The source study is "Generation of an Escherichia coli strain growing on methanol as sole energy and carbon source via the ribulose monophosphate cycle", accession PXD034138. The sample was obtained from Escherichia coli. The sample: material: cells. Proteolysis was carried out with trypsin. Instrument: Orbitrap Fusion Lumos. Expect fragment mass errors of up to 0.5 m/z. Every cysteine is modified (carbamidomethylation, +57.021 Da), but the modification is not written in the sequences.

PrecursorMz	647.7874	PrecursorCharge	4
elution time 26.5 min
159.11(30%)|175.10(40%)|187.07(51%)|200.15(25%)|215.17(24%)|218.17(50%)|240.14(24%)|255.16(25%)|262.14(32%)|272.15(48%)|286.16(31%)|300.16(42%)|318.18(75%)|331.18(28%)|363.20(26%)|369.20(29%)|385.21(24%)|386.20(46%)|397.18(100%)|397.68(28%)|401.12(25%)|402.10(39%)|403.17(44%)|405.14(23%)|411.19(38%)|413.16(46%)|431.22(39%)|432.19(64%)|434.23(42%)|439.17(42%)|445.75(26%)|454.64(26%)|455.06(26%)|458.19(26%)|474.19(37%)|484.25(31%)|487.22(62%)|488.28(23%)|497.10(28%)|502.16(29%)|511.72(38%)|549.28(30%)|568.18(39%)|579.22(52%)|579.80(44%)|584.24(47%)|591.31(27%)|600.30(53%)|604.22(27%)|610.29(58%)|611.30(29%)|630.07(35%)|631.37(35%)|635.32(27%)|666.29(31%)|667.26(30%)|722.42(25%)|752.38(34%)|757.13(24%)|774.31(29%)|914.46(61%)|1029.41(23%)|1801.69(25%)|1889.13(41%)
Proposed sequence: HGSSSGSSSRYGQHGSGSRQ(deam)SSGHGR - speculative, 15% or HGSSSGSSSRYGQ(deam)HGSGSRQSSGHGR - speculative, 10% or HGSSSGSSSRYGQHGSGSR(cit)QSSGHGR - speculative, 10%
Positional isomers that this scan does not fully resolve.
Peak identities under the best match: 175.10 y1; 215.17 y2-NH3; 369.20 y3 or b4; 600.30 y6 or b7; 774.31 b9; 1029.41 y10